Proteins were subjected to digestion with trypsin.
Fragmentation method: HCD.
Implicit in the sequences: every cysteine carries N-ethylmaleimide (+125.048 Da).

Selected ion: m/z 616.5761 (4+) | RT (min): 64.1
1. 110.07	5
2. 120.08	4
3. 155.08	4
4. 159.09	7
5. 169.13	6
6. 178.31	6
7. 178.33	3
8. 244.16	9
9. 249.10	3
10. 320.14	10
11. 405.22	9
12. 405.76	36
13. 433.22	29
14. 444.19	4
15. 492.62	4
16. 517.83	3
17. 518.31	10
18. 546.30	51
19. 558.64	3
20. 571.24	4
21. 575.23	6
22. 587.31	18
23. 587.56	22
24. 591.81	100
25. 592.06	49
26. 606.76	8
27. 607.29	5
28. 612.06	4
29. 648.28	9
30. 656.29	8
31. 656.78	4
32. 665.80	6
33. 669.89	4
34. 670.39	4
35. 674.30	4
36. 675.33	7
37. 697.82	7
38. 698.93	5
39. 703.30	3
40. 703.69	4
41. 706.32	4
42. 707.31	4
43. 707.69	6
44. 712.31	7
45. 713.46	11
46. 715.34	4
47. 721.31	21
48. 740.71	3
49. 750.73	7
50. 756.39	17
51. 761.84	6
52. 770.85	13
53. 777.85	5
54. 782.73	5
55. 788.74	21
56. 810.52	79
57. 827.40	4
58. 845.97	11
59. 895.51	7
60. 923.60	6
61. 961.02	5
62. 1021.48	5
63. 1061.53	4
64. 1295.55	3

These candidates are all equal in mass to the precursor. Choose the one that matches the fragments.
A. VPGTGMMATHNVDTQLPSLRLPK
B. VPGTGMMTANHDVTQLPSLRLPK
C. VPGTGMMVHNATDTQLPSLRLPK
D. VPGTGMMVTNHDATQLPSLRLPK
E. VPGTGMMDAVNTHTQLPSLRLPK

D, which is VPGTGMMVTNHDATQLPSLRLPK. Matched b and y ions: 15 for A, 16 for B, 16 for C, 18 for D and 15 for E.

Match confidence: 99%
What each peak is: 244.16 [y2 +PK], 713.46 [y6], 810.52 [y7 +P], 405.76 [y7++], 923.60 [y8 +L], 669.89 [y12++], 492.62 [y13+++ +H], 845.97 [y15++ +TN], 895.51 [y16++ +V], 961.02 [y17++ +M], 703.69 [y19+++ +GM], 756.39 [y21+++ +GT], 788.74 [y22+++ +P], 591.81 [y22++++], 674.30 [b7], 656.29 [b13++], 770.85 [b15++ +TQ], 827.40 [b16++ +L], 740.71 [b21+++], 517.83 [y9-NH3++], 697.82 [b14-H2O++], 761.84 [b15-H2O++], 169.13 [a2], 444.19 [int PGTGM], 575.23 [int PGTGMM], 110.07 [imm. H], 592.06 [y22++++ 13C]